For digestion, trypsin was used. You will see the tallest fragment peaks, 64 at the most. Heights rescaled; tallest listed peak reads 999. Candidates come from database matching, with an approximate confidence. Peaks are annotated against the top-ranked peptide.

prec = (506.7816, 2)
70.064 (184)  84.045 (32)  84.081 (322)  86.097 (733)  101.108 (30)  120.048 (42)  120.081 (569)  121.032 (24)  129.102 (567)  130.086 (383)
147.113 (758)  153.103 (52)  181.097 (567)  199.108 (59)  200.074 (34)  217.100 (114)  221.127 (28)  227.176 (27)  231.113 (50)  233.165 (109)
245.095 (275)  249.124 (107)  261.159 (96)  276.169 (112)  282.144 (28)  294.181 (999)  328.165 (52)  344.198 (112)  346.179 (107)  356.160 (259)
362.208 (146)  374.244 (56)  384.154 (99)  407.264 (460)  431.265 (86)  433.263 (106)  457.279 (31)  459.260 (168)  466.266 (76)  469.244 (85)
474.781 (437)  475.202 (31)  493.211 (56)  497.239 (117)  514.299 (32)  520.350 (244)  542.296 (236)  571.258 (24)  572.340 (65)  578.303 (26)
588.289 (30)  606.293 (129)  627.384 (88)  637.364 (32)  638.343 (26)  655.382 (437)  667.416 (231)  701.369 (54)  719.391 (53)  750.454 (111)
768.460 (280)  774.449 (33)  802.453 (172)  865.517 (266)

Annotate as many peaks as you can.
immonium P at 70.06 | immonium K-NH3 at 84.08 | immonium L/I at 86.10 | immonium K at 101.11 | a(1) at 120.05 | immonium F at 120.08 | y(1)-H2O at 129.10 | y(1)-NH3 at 130.09 | y(1) at 147.11 | b(2)-CH4SO at 181.10 | int. PT at 199.11 | a(2) at 217.10 | int. TF-CO at 221.13 | int. II at 227.18 | int. TF-H2O at 231.11 | int. FI-CO at 233.17 | b(2) at 245.10 | int. TF at 249.12 | int. FI at 261.16 | y(2)-H2O at 276.17 | b(3)-CH4SO at 282.14 | y(2) at 294.18 | int. TFI-H2O at 344.20 | int. TFI at 362.21 | int. FII at 374.24 | y(3) at 407.26 | y(7)(2+) at 433.26 | int. PTFI at 459.26 | precursor-CH4SO(2+) at 474.78 | b(4)-H2O at 475.20 | b(4) at 493.21 | y(4) at 520.35 | b(5)-CH4SO at 542.30 | int. PTFII at 572.34 | a(5) at 578.30 | b(5)-H2O at 588.29 | b(5) at 606.29 | b(6)-CH4SO at 655.38 | y(5) at 667.42 | b(6)-H2O at 701.37 | y(6)-H2O at 750.45 | y(6) at 768.46 | b(7)-CH4SO at 802.45 | y(7) at 865.52

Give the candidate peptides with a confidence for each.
{"M(ox)PTFIIFK": "confident, 99%"}

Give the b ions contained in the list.
b2, b4 and b5.